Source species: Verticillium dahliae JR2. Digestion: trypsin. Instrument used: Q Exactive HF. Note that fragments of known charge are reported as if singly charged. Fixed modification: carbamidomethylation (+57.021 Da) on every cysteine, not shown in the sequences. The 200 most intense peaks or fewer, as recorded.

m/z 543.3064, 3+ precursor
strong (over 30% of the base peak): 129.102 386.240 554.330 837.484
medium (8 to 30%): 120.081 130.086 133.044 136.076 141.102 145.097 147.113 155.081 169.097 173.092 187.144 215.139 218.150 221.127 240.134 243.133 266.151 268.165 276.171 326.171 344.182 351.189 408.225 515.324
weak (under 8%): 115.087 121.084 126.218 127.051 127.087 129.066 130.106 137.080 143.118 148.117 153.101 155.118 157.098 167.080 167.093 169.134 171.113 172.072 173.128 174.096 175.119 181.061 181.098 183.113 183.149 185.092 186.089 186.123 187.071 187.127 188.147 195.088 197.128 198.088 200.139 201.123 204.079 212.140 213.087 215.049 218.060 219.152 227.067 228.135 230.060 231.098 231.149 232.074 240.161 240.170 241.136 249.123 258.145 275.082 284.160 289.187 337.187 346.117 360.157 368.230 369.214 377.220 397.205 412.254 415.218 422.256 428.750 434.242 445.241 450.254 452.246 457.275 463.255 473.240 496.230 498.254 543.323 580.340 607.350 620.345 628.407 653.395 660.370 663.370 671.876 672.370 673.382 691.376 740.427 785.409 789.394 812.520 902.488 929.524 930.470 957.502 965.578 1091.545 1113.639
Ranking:
1. ATLETFKPSVPAPAAK, 0.99
Elemental formula: C75H122N18O22 | Calculated monoisotopic mass: 1626.8981 Da | Precursor error: -0.5 ppm | Share of listed intensity explained: 80% | Backbone bonds with an ion: 13 of 15 | Neutral mass: 1626.897 Da | Residues whose order the peaks leave open: A1-T2, T5-F6
Peak labels: 129.102 is y1-H2O+ | 554.330 is y6+ | 386.240 is y4+ | 837.484 is y9+ | 120.081 is F immonium | 145.097 is y3++ | 187.144 is TL-CO internal | 276.171 is FK internal | 173.092 is b2+ | 147.113 is y1+ | 215.139 is TL internal | 218.150 is y2+ | 169.097 is PA internal | 243.133 is LE internal | 268.165 is b3-H2O+ | 240.134 is APA internal | 141.102 is PA-CO internal | 130.086 is y1-NH3+ | 155.081 is b2-H2O+ | 344.182 is TLE internal | 408.225 is PAPAA internal | 221.127 is TF-CO internal | 326.171 is TLE-H2O internal | 266.151 is PAP internal | 337.187 is PAPA internal | 200.139 is y2-H2O+ | 213.087 is ET-H2O internal | 130.106 is y1-H2O+ isotope | 457.275 is y5+ | 284.160 is PSV internal | 197.128 is VP internal | 185.092 is PS internal | 368.230 is y4-H2O+ | 169.134 is VP-CO internal | 249.123 is TF internal | 289.187 is y3+ | 671.876 is y13++ | 965.578 is y10+ | 377.220 is TFK internal | 369.214 is y4-NH3+ | 653.395 is y7+ | 157.098 is PS-CO internal | 740.427 is y8+ | 167.080 is PS-H2O internal | 415.218 is b4+ | 498.254 is b5-H2O+ | 219.152 is y2+ isotope | 201.123 is y2-NH3+ | 412.254 is KPSV internal | 957.502 is b9-H2O+ | 397.205 is b4-H2O+ | 607.350 is y12++ | 231.098 is ET internal | 241.136 is APA internal isotope | 148.117 is y1+ isotope | 188.147 is TL-CO internal isotope | 121.084 is F immonium isotope | 174.096 is b2+ isotope